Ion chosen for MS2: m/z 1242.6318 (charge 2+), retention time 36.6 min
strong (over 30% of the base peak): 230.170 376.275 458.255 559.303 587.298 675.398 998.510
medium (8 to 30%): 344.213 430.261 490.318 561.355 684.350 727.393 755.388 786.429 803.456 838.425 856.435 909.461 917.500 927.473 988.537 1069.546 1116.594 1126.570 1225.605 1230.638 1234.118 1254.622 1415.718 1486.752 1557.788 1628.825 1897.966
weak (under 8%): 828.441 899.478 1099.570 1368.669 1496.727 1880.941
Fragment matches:
y1 +K(tmt) 376.275
y2 +N 490.318
y3 +A 561.355
y4 +N 675.398
y5 +Q 803.456
y6 +N 917.500
y7 +A 988.537
y8 +Q 1116.594
y9 +N 1230.638
y11 +GQ 1415.718
y12 +A 1486.752
y13 +A 1557.788
y14 +A 1628.825
y17 +PAT 1897.966
b1 +(tmt)-N 344.213
b2 +N 458.255
b3 +E 587.298
b4 +P 684.350
b5 +A 755.388
b6 +T 856.435
b7 +A 927.473
b8 +A 998.510
b9 +A 1069.546
b10 +G 1126.570
b11 +Q 1254.622
b12 +N 1368.669
b13 +Q 1496.727
y5-NH3 786.429
y8-NH3 1099.570
y17-NH3 1880.941
b6-H2O 838.425
b7-H2O 909.461
a2 430.261
a3 559.303
a5 727.393
a6 828.441
a7 899.478
precursor-NH3 2+ 1234.118
intact tag 230.170
Top candidate: (tmt)-NNEPATAAAGQNQANQNANK(tmt)
Confidence: 0.99
Mods: a TMT 6/10/11-plex tag on the N-terminus and a TMT 6/10/11-plex tag on K20; Elemental formula: C95[13C]8H168N32[15N]2O37; Calculated mass: 2483.2519 Da; Error: -1.1 ppm; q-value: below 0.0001; Order not fixed by the main ion series: none

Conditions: The sample analysed here came from Drosophila melanogaster. Experimental condition: material: embryos; time: 18-24 h after egg laying; extract: anti-HA immunoprecipitation; mixed conditions: BRWD3-HA IP and Oregon-R control IP, 3 replicates each. Digest: trypsin. How were the spectra acquired? On Orbitrap Fusion, using HCD.